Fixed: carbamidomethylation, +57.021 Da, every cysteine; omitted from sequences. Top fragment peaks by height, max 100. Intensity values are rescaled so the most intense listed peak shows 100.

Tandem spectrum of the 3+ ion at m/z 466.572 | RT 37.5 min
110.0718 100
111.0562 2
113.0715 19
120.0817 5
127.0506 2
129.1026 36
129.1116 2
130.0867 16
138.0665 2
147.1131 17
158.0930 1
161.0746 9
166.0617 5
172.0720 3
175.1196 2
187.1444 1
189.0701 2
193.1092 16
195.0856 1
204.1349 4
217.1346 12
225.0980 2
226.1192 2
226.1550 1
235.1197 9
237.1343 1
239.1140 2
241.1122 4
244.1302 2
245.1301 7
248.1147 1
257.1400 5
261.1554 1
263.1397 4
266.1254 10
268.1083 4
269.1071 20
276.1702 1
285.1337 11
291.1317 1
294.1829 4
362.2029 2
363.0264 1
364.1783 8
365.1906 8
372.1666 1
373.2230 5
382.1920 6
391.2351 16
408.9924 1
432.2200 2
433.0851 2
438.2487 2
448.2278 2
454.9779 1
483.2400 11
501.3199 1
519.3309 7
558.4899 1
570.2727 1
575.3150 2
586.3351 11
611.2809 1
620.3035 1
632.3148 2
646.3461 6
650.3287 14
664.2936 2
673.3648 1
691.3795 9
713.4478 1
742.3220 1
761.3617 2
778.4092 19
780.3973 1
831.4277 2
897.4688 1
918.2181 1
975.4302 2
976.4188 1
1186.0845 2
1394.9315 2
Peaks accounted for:
147.1131 → y1
294.1829 → y2
391.2351 → y3
519.3309 → y4
691.3795 → y6
778.4092 → y7
269.1071 → b2
382.1920 → b3
483.2400 → b4
620.3035 → b5
129.1026 → y1-H2O
130.0867 → y1-NH3
276.1702 → y2-H2O
373.2230 → y3-H2O
501.3199 → y4-H2O
673.3648 → y6-H2O
897.4688 → y8-H2O
364.1783 → b3-H2O
241.1122 → a2
217.1346 → internal-PF-CO
225.0980 → internal-HS
226.1550 → internal-KP
239.1140 → internal-TH
244.1302 → internal-DK
245.1301 → internal-PF
110.0718 → imm. H
120.0817 → imm. F
Top hit: HMLTHSGDKPFK
Confidence: very high
Chemical formula: C62H96N18O17S; Intensity explained: 61%; Backbone bonds with an ion: 9 of 11; Precursor neutral mass: 1396.694 Da

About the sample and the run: The sample derives from Homo sapiens. The sample: strain: HEK293T; material: cells; method: Q Exactive, data-dependent MS/MS. Protease used: trypsin. How were the ions fragmented? By HCD.